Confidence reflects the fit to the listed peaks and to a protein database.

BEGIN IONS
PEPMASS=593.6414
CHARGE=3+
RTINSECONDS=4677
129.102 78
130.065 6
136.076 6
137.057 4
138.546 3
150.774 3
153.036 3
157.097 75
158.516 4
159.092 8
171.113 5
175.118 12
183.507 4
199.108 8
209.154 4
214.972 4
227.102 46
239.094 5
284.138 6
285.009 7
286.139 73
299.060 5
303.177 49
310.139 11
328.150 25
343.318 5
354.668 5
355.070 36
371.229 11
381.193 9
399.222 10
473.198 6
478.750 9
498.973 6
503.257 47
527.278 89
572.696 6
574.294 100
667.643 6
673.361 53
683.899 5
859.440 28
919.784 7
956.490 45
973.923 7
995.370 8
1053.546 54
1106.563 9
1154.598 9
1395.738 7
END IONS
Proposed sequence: GVELPETPPWVAAEQR
Reliability: 99%
Modifications: none
Error: +1.4 ppm
Share of listed intensity explained: 83%
Cleavages seen: 12 of 15
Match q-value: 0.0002
Protein: LTXXQ motif family protein (THSYN_02315, A0A2K8U2U6)
Protein's organism: Candidatus Thiodictyon
Interpreted peaks:
129.102 → a2
157.097 → b2
159.092 → immonium W
171.113 → VA internal
175.118 → y1
199.108 → TP internal
227.102 → PE internal
284.138 → PW internal
286.139 → b3
303.177 → y2
310.139 → PET-H2O internal
328.150 → PET internal
371.229 → a4
381.193 → PPW internal
399.222 → b4
478.750 → y8(2+)
503.257 → y4
527.278 → y9(2+)
574.294 → y5
673.361 → y6
859.440 → y7
956.490 → y8
1053.546 → y9
1154.598 → y10

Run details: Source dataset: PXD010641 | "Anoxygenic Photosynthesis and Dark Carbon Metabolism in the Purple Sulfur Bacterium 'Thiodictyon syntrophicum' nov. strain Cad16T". This one is from Candidatus Thiodictyon syntrophicum str. Cad16. Sample details: strain: Cad16T; genome: GCA_002813775.1; material: cells from in situ dialysis bag culture; medium: autotrophic Pfennig's medium II; setting: Lake Cadagno chemocline, in situ. Proteins were proteolysed with trypsin. Measured on Q Exactive (HCD).